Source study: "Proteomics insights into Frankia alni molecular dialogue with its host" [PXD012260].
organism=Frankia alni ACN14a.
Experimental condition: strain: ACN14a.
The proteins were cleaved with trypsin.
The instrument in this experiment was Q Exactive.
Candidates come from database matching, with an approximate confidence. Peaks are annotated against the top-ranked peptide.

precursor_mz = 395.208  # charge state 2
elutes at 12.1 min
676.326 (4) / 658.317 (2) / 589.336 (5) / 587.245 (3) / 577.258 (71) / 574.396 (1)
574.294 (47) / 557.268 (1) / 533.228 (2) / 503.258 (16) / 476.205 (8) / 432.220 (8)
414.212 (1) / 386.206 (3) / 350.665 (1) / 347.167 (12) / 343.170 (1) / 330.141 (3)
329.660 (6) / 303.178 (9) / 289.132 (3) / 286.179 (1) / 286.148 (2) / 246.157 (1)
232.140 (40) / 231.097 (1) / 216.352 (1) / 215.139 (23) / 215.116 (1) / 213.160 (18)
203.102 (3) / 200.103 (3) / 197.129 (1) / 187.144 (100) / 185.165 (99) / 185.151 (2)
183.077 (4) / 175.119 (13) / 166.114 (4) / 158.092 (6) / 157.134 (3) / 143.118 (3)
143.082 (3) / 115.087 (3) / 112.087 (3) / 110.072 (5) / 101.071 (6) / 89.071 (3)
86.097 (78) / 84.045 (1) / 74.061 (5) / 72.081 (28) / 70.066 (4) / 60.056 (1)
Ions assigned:
| m/z | ion |
|---|---|
| 175.119 | y1 +R |
| 232.140 | y2 +G |
| 347.167 | y3 +D |
| 476.205 | y4 +E |
| 577.258 | y5 +T |
| 289.132 | y5^2 |
| 676.326 | y6 +V |
| 213.160 | b2 +LV |
| 158.092 | y1-NH3 |
| 215.116 | y2-NH3 |
| 330.141 | y3-NH3 |
| 658.317 | y6-H2O |
| 329.660 | y6-H2O^2 |
| 185.165 | a2 |
| 386.206 | parent-H2O^2 |
| 203.102 | internal-TE-CO |
| 231.097 | internal-TE |
| 72.081 | imm(V) |
| 74.061 | imm(T) |
| 84.045 | imm(E-H2O) |
| 86.097 | imm(L/I) |
| 112.087 | imm(R-NH3) |
Proposed peptide: LVTEDGR
Confidence: 99%
Elemental formula: C32H56N10O13
Theoretical neutral mass: 788.4028 Da
Share of listed intensity explained: 60%
Cleavages seen: 6 of 6
Neutral mass: 788.401 Da
Residues the ladder does not order: none
Probably mixed in: TLAAEGAR/2 at m/z 394.72, with b2 215.139, y2 246.157, y3 303.178, y4 432.220, y5 503.258, y6 574.294